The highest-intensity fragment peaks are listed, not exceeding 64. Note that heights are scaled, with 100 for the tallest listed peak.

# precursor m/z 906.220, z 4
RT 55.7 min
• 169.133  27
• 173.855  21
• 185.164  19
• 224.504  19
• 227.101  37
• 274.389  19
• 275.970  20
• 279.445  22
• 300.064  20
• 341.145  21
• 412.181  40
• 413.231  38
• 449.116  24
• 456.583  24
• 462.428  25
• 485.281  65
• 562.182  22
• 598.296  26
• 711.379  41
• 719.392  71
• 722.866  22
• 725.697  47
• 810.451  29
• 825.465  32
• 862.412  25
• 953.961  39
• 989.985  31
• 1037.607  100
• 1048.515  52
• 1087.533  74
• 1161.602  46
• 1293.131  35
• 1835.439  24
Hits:
#1 KVPSWQVLVPENAPVAGYYYQAINSGAPHPAAAR, uncertain, 60%
Neutral mass: 3620.851 Da
Fragment ions: internal PE (227.101); internal PEN (341.145); internal PENA (412.181); b7^2+ (413.231); y5 (485.281); internal PSWQV (598.296); internal PSWQVL (711.379); y7 (719.392); b7 (825.465); y25^3+ (862.412); y18^2+ (953.961); b9 (1037.607); y11 (1048.515); y21^2+ (1087.533); y12 (1161.602); y25^2+ (1293.131)

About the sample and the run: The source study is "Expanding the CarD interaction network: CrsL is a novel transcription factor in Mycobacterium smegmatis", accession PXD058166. The biological material was derived from Mycolicibacterium smegmatis. Recorded for this sample: material: cells; genotype: wild type (untagged); time: stationary phase (24 h); medium: Middlebrook 7H9 with 0.2% glycerol and 0.05% Tween 80; extract: anti-FLAG immunoprecipitation eluate. Digestion was done with trypsin. The mass spectrometer used was Orbitrap Fusion Lumos, with HCD as the fragmentation method.